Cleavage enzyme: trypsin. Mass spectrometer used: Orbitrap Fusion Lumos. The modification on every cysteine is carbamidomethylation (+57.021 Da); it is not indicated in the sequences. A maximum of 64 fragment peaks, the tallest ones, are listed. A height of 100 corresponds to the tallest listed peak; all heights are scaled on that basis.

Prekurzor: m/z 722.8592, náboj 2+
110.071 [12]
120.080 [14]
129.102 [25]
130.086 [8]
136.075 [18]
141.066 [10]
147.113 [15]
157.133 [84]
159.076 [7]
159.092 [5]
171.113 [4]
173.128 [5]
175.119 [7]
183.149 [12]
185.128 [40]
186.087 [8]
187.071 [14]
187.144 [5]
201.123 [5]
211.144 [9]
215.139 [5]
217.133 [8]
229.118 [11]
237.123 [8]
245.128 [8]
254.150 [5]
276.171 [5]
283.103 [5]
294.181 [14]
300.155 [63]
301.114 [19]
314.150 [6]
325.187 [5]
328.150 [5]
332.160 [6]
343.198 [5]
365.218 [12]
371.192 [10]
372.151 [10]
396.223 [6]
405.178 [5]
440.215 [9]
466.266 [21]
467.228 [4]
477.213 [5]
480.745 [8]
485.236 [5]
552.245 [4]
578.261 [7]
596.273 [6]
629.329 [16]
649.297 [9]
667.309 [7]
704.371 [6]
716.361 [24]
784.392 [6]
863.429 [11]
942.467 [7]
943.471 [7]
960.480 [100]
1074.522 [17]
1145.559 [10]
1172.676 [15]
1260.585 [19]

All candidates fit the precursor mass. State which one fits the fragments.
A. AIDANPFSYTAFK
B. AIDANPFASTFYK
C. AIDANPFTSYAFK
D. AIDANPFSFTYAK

A
Matched b and y ions stand at 16 for A, 12 for B, 14 for C and 13 for D.

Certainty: 99%
Fragment ions:
120.080	imm(F)
129.102	y1-H2O
130.086	y1-NH3
136.075	imm(Y)
147.113	y1
157.133	a2
159.076	int(DA-CO)
185.128	b2
186.087	int(AN)
187.071	int(DA)
201.123	int(ID-CO)
217.133	int(PF-CO)
229.118	int(ID)
245.128	int(PF)
276.171	y2-H2O
294.181	y2
300.155	b3
301.114	int(DAN)
314.150	int(PFS-H2O)
332.160	int(PFS)
343.198	a4
365.218	y3
371.192	b4
466.266	y4
467.228	b5-H2O
480.745	y8^2
485.236	b5
596.273	int(PFSYT)
629.329	y5
667.309	int(PFSYTA)
716.361	y6
863.429	y7
942.467	y8-H2O
943.471	y8-H2O+i
960.480	y8
1074.522	y9
1145.559	y10
1260.585	y11